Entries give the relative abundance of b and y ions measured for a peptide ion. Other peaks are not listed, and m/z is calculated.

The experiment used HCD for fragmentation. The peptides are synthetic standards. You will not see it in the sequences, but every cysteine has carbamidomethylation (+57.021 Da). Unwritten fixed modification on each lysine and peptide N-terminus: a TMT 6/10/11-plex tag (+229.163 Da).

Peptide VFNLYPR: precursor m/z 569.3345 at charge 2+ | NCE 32
175.12	27	y1
272.17	29	y2
329.24	41	b1
435.24	9	y3
476.31	13	b2
548.32	16	y4
590.35	64	b3
662.36	12	y5
703.43	100	b4
809.43	67	y6
866.50	87	b5

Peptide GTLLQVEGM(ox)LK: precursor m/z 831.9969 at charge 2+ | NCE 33
287.19	23	b1
376.28	86	y1
388.24	58	b2
489.36	39	y2
501.32	97	b3
614.41	100	b4
636.40	6	y3
693.42	32	y4
742.47	98	b5
822.46	29	y5
841.53	53	b6
921.53	19	y6
970.58	46	b7
1027.60	13	b8
1049.59	15	y7
1162.67	11	y8
1174.63	5	b9
1275.75	4	y9
1287.72	5	b10
1376.80	2	y10

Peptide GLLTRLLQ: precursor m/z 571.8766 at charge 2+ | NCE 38
147.08	93	y1
260.16	49	y2
287.19	21	b1
385.76	100	b5++
400.28	45	b2
442.30	31	b6++
498.84	70	b7++
513.36	92	b3
529.35	30	y4
614.41	26	b4
630.39	17	y5
743.48	27	y6
856.56	16	y7

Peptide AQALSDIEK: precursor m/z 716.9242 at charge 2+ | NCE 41
301.21	69	b1
376.28	72	y1
429.27	90	b2
500.30	79	b3
505.32	38	y2
613.39	44	b4
618.40	66	y3
700.42	18	b5
733.43	17	y4
815.45	100	b6
820.46	36	y5
928.53	16	b7
933.55	20	y6
1004.58	18	y7
1057.57	14	b8
1132.64	8	y8

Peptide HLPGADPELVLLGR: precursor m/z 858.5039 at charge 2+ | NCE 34
175.12	10	y1
232.14	2	y2
345.22	2	y3
367.23	71	b1
458.31	3	y4
480.31	78	b2
523.78	9	b8++
580.32	11	b9++
618.85	2	y12++
629.85	6	b10++
670.46	7	y6
675.39	1	y13++
686.40	1	b11++
705.42	2	b5
820.45	34	b6
896.56	100	y8
1011.58	2	y9
1046.55	1	b8
1139.64	3	y11
1159.63	2	b9
1236.69	63	y12
1258.70	1	b10
1349.78	11	y13

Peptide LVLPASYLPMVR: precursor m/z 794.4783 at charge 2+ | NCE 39
175.12	30	y1
274.19	4	y2
343.25	94	b1
442.32	100	b2
502.28	18	y4
555.41	65	b3
615.36	4	y5
652.46	1	b4
723.50	5	b5
778.43	3	y6
810.53	13	b6
865.46	5	y7
936.50	4	y8
973.59	9	b7
1033.55	64	y9
1086.68	8	b8
1146.63	18	y10
1245.70	16	y11
1413.84	2	b11

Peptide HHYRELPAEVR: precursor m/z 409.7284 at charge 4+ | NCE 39
175.12	100	y1
184.12	8	b1++
252.65	7	b2++
274.19	62	y2
275.16	11	b4+++
286.16	4	y5++
318.17	17	b5+++
334.18	4	b3++
355.86	4	b6+++
367.23	48	b1
403.23	32	y3
412.23	38	b4++
474.27	44	y4
476.75	56	b5++
485.28	2	y8++
504.29	15	b2
533.29	16	b6++
566.81	5	y9++
571.32	19	y5
581.82	3	b7++
667.35	5	b3
684.40	8	y6
813.45	2	y7
823.45	1	b4